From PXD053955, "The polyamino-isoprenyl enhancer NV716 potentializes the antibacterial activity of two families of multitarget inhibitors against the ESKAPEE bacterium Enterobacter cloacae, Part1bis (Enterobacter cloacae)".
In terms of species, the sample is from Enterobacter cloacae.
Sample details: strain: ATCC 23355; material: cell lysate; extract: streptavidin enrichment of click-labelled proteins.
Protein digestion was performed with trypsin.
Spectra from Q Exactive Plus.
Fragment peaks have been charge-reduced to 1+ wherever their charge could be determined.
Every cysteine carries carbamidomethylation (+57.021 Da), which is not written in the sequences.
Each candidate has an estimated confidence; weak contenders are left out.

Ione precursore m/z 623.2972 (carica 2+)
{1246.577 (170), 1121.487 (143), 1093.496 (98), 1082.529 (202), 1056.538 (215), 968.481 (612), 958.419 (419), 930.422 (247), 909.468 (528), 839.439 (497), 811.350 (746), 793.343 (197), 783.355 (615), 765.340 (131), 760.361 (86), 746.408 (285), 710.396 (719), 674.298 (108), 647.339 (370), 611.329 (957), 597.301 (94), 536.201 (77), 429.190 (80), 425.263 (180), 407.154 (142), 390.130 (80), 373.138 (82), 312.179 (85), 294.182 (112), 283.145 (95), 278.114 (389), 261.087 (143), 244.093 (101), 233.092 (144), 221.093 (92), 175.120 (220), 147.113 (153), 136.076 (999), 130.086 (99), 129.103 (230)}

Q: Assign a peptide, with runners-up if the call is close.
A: YNEEVGELHR
Reliability: confident, 99%

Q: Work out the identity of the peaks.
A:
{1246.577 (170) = unknown, 1121.487 (143) = unknown, 1093.496 (98) = unknown, 1082.529 (202) = y9, 1056.538 (215) = unknown, 968.481 (612) = y8, 958.419 (419) = unknown, 930.422 (247) = unknown, 909.468 (528) = unknown, 839.439 (497) = y7, 811.350 (746) = unknown, 793.343 (197) = unknown, 783.355 (615) = unknown, 765.340 (131) = unknown, 760.361 (86) = unknown, 746.408 (285) = unknown, 710.396 (719) = y6, 674.298 (108) = unknown, 647.339 (370) = unknown, 611.329 (957) = y5, 597.301 (94) = unknown, 536.201 (77) = b4, 429.190 (80) = unknown, 425.263 (180) = y3, 407.154 (142) = b3, 390.130 (80) = b3-NH3, 373.138 (82) = int NEE, 312.179 (85) = y2, 294.182 (112) = unknown, 283.145 (95) = unknown, 278.114 (389) = b2, 261.087 (143) = b2-NH3, 244.093 (101) = int NE, 233.092 (144) = unknown, 221.093 (92) = unknown, 175.120 (220) = y1, 147.113 (153) = unknown, 136.076 (999) = imm Y, 130.086 (99) = unknown, 129.103 (230) = unknown}